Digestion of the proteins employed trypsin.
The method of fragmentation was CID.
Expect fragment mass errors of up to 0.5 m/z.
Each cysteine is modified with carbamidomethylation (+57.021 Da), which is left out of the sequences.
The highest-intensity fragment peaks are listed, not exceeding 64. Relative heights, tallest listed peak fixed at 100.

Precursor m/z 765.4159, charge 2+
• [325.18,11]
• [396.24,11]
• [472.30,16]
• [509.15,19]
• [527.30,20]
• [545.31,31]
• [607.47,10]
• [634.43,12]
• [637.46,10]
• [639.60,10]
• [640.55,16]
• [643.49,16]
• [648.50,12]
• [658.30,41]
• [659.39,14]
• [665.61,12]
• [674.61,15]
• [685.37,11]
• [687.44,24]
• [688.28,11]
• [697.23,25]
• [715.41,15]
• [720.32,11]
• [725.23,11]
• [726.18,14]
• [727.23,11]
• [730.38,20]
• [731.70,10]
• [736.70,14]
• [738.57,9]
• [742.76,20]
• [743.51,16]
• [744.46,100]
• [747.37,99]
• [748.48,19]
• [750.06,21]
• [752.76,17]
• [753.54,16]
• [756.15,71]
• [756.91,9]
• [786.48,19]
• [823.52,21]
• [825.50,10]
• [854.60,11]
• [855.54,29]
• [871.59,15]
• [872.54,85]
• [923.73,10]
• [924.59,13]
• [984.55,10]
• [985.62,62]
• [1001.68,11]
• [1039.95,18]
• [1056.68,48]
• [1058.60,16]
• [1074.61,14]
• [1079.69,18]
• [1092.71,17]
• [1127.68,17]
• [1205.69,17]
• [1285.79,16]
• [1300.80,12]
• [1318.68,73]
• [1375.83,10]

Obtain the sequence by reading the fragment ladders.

The precursor is at m/z 765.4159, its charge is 2+, and its neutral mass is 1528.817 Da.

The y series goes from the C-terminus, and its starting value is water plus a proton (19.018):
y ion 325.18: +306.16 = residues not identified by this step
y ion 472.30: +147.12 = F
y ion 687.44: +215.14 = maybe K/Q + S, or N + T; order not shown
y ion 744.46: +57.02 = G
y ion 872.54: +128.08 = K/Q
y ion 985.62: +113.08 = L/I
y ion 1056.68: +71.06 = A
y ion 1127.68: +71.00 = A
y ion 1285.79: +158.11 = maybe A + S, or G + T; order not shown
Spacing between the final y ion and MH+: 244.03 = maybe D + E, or F + P, or L/I + M, or M(+15.99) + P; order not shown

The b series goes from the N-terminus, and its starting value is a proton (1.007):
b ion 545.31: +544.30 = residues not identified by this step
b ion 658.30: +112.99 = L/I
b ion 786.48: +128.18 = K/Q
b ion 1058.60: +272.12 = residues not identified by this step
b ion 1205.69: +147.09 = F
b ion 1318.68: +112.99 = L/I
b ion 1375.83: +57.15 = G
Whole peptide (MH+, less water) minus the last b ion: 135.98 = residues not identified by this step

Result: <gap 244.03><gap 158.11>AAL(K/Q)G<gap 215.14>FLG<gap 135.98>, incomplete where a mass is shown. Any L could be I.

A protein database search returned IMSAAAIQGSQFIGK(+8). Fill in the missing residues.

The gap of 244.03 is IM, calculated 244.125.
The gap of 158.11 is SA, calculated 158.069.
The gap of 215.14 is SQ, calculated 215.091.
The gap of 135.98 is K(+8), calculated 136.109.
Calculated mass 1528.816 Da; observed 1528.817 Da.

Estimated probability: 99%
Peak identities:
y3: 325.18
y4: 472.30
b6-H2O: 527.30
b6: 545.31
y13++: 643.49
b7: 658.30
b7 isotope: 659.39
y6: 687.44
y6 isotope: 688.28
y7: 744.46
precursor-H2O++: 756.15
b8: 786.48
b9-H2O: 825.50
y8: 872.54
y9: 985.62
y10: 1056.68
b11: 1058.60
y11: 1127.68
b12: 1205.69
y13: 1285.79
b13-H2O: 1300.80
b13: 1318.68
b14: 1375.83